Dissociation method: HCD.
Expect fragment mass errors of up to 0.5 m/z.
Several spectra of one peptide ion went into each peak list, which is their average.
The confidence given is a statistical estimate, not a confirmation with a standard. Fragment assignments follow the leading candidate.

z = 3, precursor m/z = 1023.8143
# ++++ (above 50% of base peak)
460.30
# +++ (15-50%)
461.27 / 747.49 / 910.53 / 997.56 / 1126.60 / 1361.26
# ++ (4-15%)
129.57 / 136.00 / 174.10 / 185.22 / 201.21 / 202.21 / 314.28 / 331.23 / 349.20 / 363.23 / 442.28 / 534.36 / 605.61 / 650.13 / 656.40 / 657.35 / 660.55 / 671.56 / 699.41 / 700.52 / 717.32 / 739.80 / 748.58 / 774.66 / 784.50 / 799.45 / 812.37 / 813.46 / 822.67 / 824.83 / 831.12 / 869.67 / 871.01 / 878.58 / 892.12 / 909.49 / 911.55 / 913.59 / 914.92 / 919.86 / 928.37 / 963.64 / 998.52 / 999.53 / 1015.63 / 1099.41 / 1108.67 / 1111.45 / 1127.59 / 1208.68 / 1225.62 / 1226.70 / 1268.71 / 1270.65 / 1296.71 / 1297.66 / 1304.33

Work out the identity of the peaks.
363.23 [y3]; 460.30 [y4]; 660.55 [y6]; 747.49 [y7]; 910.53 [y8]; 997.56 [y9]; 1126.60 [y10]; 1225.62 [y11]; 1296.71 [y12]; 813.46 [y15²⁺]; 1111.45 [y21²⁺]; 1268.71 [y24²⁺]; 1304.33 [y25²⁺]; 1361.26 [y26²⁺]; 202.21 [b2]; 349.20 [b3]; 534.36 [b5]; 831.12 [b16²⁺]; 442.28 [y4-H2O]; 1108.67 [y10-H2O]; 1208.68 [y11-NH3]; 185.22 [b2-NH3]; 331.23 [b3-H2O]; 717.32 [b7-NH3]; 878.58 [b17-H2O²⁺]; 963.64 [b19-H2O²⁺]; 174.10 [a2]; 461.27 [y4+i]; 748.58 [y7+i]; 911.55 [y8+i]; 998.52 [y9+i]; 1127.59 [y10+i]; 1226.70 [y11+i]; 1297.66 [y12+i]

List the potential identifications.
* NSFNATVDGVTHSNSEIAVESYSSIPSEK: 99%

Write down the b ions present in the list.
b2, b3, b5 and b16.

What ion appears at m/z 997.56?
The ion observed at m/z 997.56 is y9. It represents the last 9 residues (SYSSIPSEK), charge 1+.

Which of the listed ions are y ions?
y3, y4, y6, y7, y8, y9, y10, y11, y12, y15, y21, y24, y25 and y26.